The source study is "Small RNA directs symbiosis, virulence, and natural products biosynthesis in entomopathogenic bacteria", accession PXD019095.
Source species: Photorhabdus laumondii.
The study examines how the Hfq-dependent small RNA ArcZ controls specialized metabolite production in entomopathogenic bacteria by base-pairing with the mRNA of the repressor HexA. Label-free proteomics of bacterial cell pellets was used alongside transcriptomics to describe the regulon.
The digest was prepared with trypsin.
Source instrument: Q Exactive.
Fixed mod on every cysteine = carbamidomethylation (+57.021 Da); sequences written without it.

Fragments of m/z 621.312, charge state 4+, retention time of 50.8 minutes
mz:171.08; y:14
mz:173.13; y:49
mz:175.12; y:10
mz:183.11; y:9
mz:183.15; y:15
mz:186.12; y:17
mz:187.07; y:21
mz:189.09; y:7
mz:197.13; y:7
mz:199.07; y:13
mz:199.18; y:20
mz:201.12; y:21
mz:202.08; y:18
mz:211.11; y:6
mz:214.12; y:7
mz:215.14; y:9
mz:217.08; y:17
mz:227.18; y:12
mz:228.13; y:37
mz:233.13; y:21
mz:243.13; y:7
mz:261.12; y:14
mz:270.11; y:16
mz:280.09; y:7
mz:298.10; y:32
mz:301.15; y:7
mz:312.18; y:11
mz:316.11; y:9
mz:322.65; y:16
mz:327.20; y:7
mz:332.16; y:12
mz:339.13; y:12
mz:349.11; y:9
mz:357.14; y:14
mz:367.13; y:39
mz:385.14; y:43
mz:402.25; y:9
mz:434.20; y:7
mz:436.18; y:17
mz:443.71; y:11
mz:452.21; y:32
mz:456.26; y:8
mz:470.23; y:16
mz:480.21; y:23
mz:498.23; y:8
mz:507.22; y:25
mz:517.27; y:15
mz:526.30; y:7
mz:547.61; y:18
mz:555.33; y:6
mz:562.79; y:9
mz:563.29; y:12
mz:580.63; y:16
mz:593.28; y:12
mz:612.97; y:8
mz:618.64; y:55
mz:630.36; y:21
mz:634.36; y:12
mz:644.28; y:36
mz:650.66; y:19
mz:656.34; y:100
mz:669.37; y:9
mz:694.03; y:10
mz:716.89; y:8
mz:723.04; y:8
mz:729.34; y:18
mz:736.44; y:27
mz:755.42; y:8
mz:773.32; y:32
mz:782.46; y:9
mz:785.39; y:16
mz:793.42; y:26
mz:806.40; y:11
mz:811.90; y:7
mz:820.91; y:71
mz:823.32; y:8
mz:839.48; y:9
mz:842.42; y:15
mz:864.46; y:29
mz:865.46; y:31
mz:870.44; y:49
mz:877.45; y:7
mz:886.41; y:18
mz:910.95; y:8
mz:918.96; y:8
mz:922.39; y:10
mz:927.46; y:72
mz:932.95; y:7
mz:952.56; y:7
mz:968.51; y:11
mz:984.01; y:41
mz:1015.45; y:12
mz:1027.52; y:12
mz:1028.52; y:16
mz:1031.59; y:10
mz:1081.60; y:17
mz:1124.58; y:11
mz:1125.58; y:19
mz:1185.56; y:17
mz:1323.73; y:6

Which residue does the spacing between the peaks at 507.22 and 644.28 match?
Observed difference: 137.06. Matching residue: histidine (H). Residue mass: 137.06.

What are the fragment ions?
656.34 → y(17)^3
927.46 → y(16)^2
820.91 → y(14)^2
618.64 → y(16)^3
173.13 → internal SI-28
870.44 → y(15)^2
385.14 → b(4)-18
984.01 → y(17)^2
228.13 → internal LN
644.28 → y(5)
298.10 → b(3)-18
773.32 → y(6)
507.22 → y(4)
187.07 → b(2)
201.12 → internal SI
199.18 → internal IL-28
886.41 → y(7)
547.61 → y(14)^3
436.18 → y(3)
217.08 → internal ES
186.12 → internal NV-28
1185.56 → y(10)
785.39 → y(13)^2
580.63 → y(15)^3
322.65 → y(5)^2
842.42 → b(8)
199.07 → internal ES-18
593.28 → y(10)^2
1015.45 → y(8)
227.18 → internal IL
443.71 → y(7)^2
694.03 → y(18)^3
215.14 → internal IE-28
183.11 → internal SI-18
316.11 → b(3)
456.26 → internal ALRN[+0.9840]
918.96 → y(16)-17^2
723.04 → y(19)^3
327.20 → internal LNV
811.90 → y(14)-18^2
434.20 → y(11)^3
214.12 → internal NV
243.13 → internal IE
189.09 → internal ES-28

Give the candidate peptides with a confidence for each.
EGESILNVALRN[+0.9840]GIEIEHACEK - high, 95%